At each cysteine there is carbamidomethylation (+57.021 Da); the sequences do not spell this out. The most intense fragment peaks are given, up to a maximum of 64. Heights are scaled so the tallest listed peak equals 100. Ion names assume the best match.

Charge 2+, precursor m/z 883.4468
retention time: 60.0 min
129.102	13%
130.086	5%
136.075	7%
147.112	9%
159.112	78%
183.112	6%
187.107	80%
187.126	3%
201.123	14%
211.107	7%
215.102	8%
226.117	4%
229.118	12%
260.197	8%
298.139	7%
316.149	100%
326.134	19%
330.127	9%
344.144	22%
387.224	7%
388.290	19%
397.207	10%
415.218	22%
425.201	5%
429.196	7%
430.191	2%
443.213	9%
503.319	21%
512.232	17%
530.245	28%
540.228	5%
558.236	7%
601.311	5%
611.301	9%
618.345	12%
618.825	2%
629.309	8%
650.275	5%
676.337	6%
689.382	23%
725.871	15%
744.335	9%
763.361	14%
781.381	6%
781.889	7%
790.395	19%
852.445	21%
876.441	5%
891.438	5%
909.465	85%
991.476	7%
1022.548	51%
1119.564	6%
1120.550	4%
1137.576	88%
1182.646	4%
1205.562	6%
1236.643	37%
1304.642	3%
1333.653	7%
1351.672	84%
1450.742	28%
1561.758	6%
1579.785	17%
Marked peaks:
y1-H2O	129.102
y1-NH3	130.086
imm. Y	136.075
y1	147.112
a2	159.112
b2	187.107
int. VE-CO	201.123
int. VE-H2O	211.107
int. VD	215.102
int. VE	229.118
y2	260.197
b3-H2O	298.139
b3	316.149
int. EVD-H2O	326.134
int. DVD	330.127
int. EVD	344.144
a4	387.224
y3	388.290
b4-H2O	397.207
b4	415.218
int. VDVD	429.196
int. ADDK	430.191
int. VEVD	443.213
y4	503.319
b5-H2O	512.232
b5	530.245
b6-H2O	611.301
y5	618.345
y11++	618.825
b6	629.309
y12++	676.337
y6	689.382
y13++	725.871
b7	744.335
y14-H2O++	781.381
y14-H2O++ iso1	781.889
y14++	790.395
y7	852.445
y8	909.465
y9	1022.548
y10-H2O	1119.564
y10-NH3	1120.550
y10	1137.576
y11	1236.643
y12-H2O	1333.653
y12	1351.672
y13	1450.742
y14-H2O	1561.758
y14	1579.785
Best match: SVEVDVDLGYADDKLK
Confidence: 99%
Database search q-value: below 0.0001; From protein: Apolipophorins (100120378, A0A7M7G5E8); Measured neutral mass: 1764.879 Da

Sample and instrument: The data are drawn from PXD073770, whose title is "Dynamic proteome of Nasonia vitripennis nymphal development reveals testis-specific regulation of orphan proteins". The sample was taken from Nasonia vitripennis. The proteins were cleaved with trypsin. Mass spectrometer: Q Exactive HF.